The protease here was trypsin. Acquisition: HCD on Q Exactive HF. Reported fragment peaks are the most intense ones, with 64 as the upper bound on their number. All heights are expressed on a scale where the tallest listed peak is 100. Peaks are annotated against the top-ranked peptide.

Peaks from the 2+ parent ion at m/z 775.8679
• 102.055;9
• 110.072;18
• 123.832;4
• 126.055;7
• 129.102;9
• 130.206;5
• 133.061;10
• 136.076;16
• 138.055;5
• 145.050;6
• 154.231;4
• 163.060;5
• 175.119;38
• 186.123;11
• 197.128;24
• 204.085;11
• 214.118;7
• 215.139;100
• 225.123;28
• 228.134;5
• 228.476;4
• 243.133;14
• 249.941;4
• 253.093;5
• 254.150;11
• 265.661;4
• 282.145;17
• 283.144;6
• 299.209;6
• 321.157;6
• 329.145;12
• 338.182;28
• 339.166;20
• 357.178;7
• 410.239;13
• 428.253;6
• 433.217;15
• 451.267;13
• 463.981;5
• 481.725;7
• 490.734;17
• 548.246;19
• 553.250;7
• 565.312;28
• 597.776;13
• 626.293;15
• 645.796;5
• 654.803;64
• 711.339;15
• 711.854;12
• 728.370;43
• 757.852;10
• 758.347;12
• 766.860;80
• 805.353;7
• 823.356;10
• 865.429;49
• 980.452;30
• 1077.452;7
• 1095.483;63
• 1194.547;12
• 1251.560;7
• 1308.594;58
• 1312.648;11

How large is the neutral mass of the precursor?
1549.721 Da, where the mass equals 2 times (m/z − 1.00728).

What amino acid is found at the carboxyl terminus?
That is arginine (R).

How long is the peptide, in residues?
Peptide length = 13 residues.

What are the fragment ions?
102.055: a1, 110.072: imm H, 136.076: imm Y, 175.119: y1, 214.118: int(GGV), 215.139: a2, 225.123: b2-H2O, 228.134: int(NL), 243.133: b2, 253.093: int(DH), 282.145: b3-H2O, 321.157: y2-NH3, 329.145: int(GGVD), 338.182: y2, 339.166: b4-H2O, 357.178: b4, 433.217: y6^2, 451.267: y3, 481.725: y7-H2O^2, 490.734: y7^2, 548.246: y8^2, 565.312: y4, 597.776: y9^2, 626.293: y10^2, 645.796: y11-H2O^2, 654.803: y11^2, 711.339: y12^2, 728.370: y5, 766.860: prec-H2O^2, 805.353: b8-H2O, 823.356: b8, 865.429: y6, 980.452: y7, 1095.483: y8, 1194.547: y9, 1251.560: y10, 1308.594: y11

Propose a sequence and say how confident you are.
1. ELGGVDDHYNLYR | 99%

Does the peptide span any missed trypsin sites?
Zero.

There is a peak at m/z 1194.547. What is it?
m/z: 1194.547 | Ion: y9 | Description: the last 9 residues (VDDHYNLYR), charge 1+

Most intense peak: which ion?
It is a2 at m/z 215.139: the first 2 residues (EL), charge 1+, minus CO.

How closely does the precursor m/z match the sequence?
The error is +3.3 ppm relative to the theoretical m/z of 775.8653.